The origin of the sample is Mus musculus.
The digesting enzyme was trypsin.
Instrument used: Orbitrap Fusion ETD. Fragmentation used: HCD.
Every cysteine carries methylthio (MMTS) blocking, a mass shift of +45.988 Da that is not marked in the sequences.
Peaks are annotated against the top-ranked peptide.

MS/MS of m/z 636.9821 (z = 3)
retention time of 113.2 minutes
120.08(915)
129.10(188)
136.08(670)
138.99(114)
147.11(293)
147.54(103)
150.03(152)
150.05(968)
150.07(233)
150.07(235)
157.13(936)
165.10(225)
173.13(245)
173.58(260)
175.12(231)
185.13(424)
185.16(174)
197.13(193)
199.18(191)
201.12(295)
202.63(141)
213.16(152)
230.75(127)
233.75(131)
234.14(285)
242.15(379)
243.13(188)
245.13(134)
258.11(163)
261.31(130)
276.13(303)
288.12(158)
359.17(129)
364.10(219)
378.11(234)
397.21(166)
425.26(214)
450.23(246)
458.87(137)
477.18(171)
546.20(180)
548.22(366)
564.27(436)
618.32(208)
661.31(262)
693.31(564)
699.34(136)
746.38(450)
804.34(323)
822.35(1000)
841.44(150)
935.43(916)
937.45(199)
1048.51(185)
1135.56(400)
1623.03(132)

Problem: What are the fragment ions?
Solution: 147.11 (y1+), 234.14 (y2+), 450.23 (y4+), 564.27 (y5+), 693.31 (y6+), 822.35 (y7+), 935.43 (y8+), 1048.51 (y9+), 1135.56 (y10+), 185.13 (b2+), 548.22 (b5+), 661.31 (b6+), 129.10 (y1-H2O+), 804.34 (y7-H2O+), 157.13 (a2+), 364.10 (internal-VDC), 477.18 (internal-IVDC)

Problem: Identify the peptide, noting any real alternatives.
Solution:
1) AIVDCIISIIEENSESK (confidence 99%)

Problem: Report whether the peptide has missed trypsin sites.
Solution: The peptide contains none.

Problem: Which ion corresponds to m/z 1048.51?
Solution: At m/z 1048.51: y9+, corresponding to the last 9 residues (IIEENSESK), charge 1+.

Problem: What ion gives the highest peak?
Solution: The signal at m/z 822.35 is annotated y7+: the last 7 residues (EENSESK), charge 1+.

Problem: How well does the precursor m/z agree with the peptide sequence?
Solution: The m/z calculates to 636.9813, so the error is +1.3 ppm.